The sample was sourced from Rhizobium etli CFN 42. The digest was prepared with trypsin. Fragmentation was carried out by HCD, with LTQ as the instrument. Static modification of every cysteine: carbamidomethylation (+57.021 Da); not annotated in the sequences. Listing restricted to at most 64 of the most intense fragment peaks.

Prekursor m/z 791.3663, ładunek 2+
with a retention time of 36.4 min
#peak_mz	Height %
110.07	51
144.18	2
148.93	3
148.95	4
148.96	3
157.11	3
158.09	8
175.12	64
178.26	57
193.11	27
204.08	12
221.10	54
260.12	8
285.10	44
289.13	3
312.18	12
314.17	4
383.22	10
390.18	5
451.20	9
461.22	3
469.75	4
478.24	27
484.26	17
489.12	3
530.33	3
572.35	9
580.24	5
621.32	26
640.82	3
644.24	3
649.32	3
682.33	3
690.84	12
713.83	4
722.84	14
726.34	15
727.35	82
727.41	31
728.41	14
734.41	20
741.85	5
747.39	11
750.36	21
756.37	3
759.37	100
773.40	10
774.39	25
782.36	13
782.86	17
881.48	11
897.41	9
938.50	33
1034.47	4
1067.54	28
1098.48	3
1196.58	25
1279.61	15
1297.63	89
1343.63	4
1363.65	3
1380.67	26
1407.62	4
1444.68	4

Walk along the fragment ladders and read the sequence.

Converting the precursor at m/z 791.3663 (2+) to neutral mass gives 1580.718 Da.

y-ion ladder, read starting at the C-terminus, from H2O plus a proton (19.018):
y1 175.12: +156.10 = R
y2 312.18: +137.06 = H
y3 383.22: +71.04 = A
y4 484.26: +101.04 = T
y5 621.32: +137.06 = H
y6 734.41: +113.09 = L/I
y7 881.48: +147.07 = F
y8 938.50: +57.02 = G
y9 1067.54: +129.04 = E
y10 1196.58: +129.04 = E
y11 1297.63: +101.05 = T
y12 1444.68: +147.05 = M(+15.99)
The gap from the last y ion to the whole peptide (MH+) is 137.05, which corresponds to H

The b ladder begins at 1.007 (a proton) and is read from the N-terminus:
b2 285.10: +284.09 = a gap (could be H + M(+15.99), in either order)
b(n) 644.24: +359.14 = unidentified residues
b(n) 1098.48: +454.24 = unidentified residues
b(n) 1407.62: +309.14 = unidentified residues
Gap between the last b ion and the whole peptide (MH+, less water): 156.09 = R

Peptide matched to the spectrum: HM[+15.9949]TEEGFLHTAHR, computed mass 1580.715 Da. Note that the steps do not separate L from I.

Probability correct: 99%
Assigned peaks: [(175.12, "y1"), (312.18, "y2"), (383.22, "y3"), (484.26, "y4"), (621.32, "y5"), (734.41, "y6"), (881.48, "y7"), (938.50, "y8"), (469.75, "y8++"), (1067.54, "y9"), (1196.58, "y10"), (1297.63, "y11"), (649.32, "y11++"), (1444.68, "y12"), (722.84, "y12++"), (285.10, "b2"), (644.24, "b5"), (1098.48, "b9"), (1407.62, "b12"), (157.11, "y1-H2O"), (158.09, "y1-NH3"), (1279.61, "y11-H2O"), (1380.67, "y12-CH4SO"), (690.84, "y12-CH4SO++"), (713.83, "y12-H2O++"), (221.10, "b2-CH4SO"), (451.20, "b4-CH4SO"), (580.24, "b5-CH4SO"), (897.41, "b8-CH4SO"), (1034.47, "b9-CH4SO"), (759.37, "parent-CH4SO++"), (782.36, "parent-H2O++"), (782.86, "parent-NH3++"), (110.07, "H immonium")]